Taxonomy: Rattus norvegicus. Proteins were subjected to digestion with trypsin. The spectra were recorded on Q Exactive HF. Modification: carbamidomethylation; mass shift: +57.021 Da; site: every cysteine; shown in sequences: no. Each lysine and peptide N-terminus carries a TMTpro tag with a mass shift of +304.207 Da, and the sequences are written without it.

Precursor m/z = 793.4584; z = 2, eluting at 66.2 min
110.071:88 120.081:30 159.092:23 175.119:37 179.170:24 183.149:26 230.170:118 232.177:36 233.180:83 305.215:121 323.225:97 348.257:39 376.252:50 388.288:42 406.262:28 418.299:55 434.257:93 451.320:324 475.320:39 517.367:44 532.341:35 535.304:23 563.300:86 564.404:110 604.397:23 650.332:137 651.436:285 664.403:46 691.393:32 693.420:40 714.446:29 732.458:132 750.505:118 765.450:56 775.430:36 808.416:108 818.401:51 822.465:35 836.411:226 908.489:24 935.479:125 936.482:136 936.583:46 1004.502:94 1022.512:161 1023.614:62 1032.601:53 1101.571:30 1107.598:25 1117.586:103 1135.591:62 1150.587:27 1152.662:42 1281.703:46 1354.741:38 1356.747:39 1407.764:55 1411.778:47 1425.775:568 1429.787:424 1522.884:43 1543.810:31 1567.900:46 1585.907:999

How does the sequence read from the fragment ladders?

The precursor ion (m/z 793.4584, charge 2+) has a neutral mass of 1584.902 Da.

y series | from C-terminus | start H2O + H+ (19.018):
y1 451.320: +432.302 = K(+304.21)
y2 564.404: +113.084 = L/I
y3 651.436: +87.032 = S
y4 750.505: +99.069 = V
y5 936.583: +186.078 = W
y6 1023.614: +87.031 = S
y7 1152.662: +129.048 = E
Step from the last y ion to MH+: 433.25 = E with the terminal +304.21

Starting from a proton (1.007), the b series reads from the N-terminus:
b1 434.257: +433.250 = E with the terminal +304.21
b2 563.300: +129.043 = E
b3 650.332: +87.032 = S
b4 836.411: +186.079 = W
b5 935.479: +99.068 = V
b6 1022.512: +87.033 = S
b7 1135.591: +113.079 = L/I
Spacing between the final b ion and MH+ minus water: 432.31 = K(+304.21)

The sequence assigned to this spectrum is EESWVSIK, and its computed mass is 1584.901 Da. The steps do not tell L from I, so the letters chosen there are not shown by the ladders.

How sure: 99%
Assignments: p 1585.907; y1 451.320; y3 651.436; b4 836.411; b6 1022.512; b3 650.332; b5 13C 936.482; b5 935.479; intact tag 305.215; y4 750.505; y2 564.404; a4 808.416; b7-18 1117.586; b6-18 1004.502; b1 434.257; b2 563.300; y6 1023.614; b7 1135.591; b4-18 818.401; y5 936.583; y7 1152.662; a1 406.262; a7 1107.598; a2 535.304; Imm-W 159.092